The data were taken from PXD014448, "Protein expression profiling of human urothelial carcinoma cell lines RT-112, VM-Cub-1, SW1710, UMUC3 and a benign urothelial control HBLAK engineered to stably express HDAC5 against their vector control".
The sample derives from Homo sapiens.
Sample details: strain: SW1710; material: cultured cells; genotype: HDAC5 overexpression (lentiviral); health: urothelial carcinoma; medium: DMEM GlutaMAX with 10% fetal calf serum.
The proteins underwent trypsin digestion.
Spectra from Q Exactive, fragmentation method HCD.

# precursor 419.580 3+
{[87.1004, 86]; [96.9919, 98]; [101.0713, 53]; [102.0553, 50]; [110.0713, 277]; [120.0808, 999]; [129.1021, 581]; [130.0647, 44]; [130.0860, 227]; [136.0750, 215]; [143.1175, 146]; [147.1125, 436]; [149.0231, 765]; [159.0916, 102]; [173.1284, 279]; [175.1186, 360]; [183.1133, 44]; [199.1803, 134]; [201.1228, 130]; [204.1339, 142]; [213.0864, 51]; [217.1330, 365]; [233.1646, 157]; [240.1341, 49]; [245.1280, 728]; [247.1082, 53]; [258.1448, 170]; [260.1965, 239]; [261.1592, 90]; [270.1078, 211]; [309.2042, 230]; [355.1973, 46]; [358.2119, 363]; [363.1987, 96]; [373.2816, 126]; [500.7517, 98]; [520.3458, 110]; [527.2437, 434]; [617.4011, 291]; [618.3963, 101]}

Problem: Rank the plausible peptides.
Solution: KEPDGIPFILK
Assignment confidence: 99%

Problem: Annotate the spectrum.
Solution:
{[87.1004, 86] ?; [96.9919, 98] ?; [101.0713, 53] ?; [102.0553, 50] Imm-E; [110.0713, 277] ?; [120.0808, 999] Imm-F; [129.1021, 581] y1-18; [130.0647, 44] ?; [130.0860, 227] y1-17; [136.0750, 215] ?; [143.1175, 146] ?; [147.1125, 436] y1; [149.0231, 765] ?; [159.0916, 102] ?; [173.1284, 279] ?; [175.1186, 360] ?; [183.1133, 44] ?; [199.1803, 134] ?; [201.1228, 130] ?; [204.1339, 142] ?; [213.0864, 51] ?; [217.1330, 365] ?; [233.1646, 157] ?; [240.1341, 49] b2-18; [245.1280, 728] ?; [247.1082, 53] ?; [258.1448, 170] b2; [260.1965, 239] y2; [261.1592, 90] ?; [270.1078, 211] internal PDG; [309.2042, 230] y5(2+); [355.1973, 46] b3; [358.2119, 363] internal IPF; [363.1987, 96] ?; [373.2816, 126] y3; [500.7517, 98] ?; [520.3458, 110] y4; [527.2437, 434] b5; [617.4011, 291] y5; [618.3963, 101] ?}

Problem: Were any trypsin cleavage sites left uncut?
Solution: 1, C-terminal to K1.